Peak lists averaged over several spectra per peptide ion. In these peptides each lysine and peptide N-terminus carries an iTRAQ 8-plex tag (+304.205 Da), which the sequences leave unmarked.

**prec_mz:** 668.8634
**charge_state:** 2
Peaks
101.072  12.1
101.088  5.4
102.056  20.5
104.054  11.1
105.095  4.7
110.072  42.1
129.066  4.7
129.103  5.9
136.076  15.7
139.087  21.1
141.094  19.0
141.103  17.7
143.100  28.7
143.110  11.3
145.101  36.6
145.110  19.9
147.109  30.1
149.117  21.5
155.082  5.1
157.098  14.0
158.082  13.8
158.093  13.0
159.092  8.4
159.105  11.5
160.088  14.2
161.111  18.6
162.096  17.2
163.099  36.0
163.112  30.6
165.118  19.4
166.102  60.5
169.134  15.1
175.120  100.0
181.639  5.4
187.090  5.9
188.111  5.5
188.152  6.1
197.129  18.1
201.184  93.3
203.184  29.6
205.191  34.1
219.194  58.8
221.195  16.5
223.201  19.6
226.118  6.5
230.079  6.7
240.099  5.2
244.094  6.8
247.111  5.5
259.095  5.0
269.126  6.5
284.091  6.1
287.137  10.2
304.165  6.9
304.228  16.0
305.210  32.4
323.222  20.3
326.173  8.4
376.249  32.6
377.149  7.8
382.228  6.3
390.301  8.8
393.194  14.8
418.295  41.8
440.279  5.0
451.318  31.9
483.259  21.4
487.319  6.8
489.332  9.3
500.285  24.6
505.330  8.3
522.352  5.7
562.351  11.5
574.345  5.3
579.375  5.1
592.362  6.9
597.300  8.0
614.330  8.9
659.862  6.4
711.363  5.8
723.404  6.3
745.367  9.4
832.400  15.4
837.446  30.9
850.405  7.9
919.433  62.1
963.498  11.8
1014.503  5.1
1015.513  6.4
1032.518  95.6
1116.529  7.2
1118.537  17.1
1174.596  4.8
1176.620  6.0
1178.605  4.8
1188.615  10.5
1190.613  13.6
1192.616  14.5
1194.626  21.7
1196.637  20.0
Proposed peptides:
1) LSSMNPVER (99%)
PTMs: only the fixed ones
Elemental formula: C49[13C]7H97N16[15N]O18S
Backbone bonds with an ion: 7 of 8
Organism: Escherichia coli
Fragment matches: y1 at 175.120 | y8 at 919.433 | b1 at 418.295 | intact tag at 305.210 | b5 at 837.446 | y4 at 500.285 | y4-NH3 at 483.259 | imm E at 102.056 | y7 at 832.400 | y1-NH3 at 158.093 | imm M at 104.054 | y2-NH3 at 287.137 | y6 at 745.367 | y5 at 614.330 | a1 at 390.301 | PVE internal at 326.173 | b2 at 505.330 | y5-NH3 at 597.300 | b3 at 592.362 | y2 at 304.165 | b2-H2O at 487.319 | precursor-H2O++ at 659.862 | b4 at 723.404

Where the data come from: The specimen is from Escherichia coli. The fragmentation method was HCD.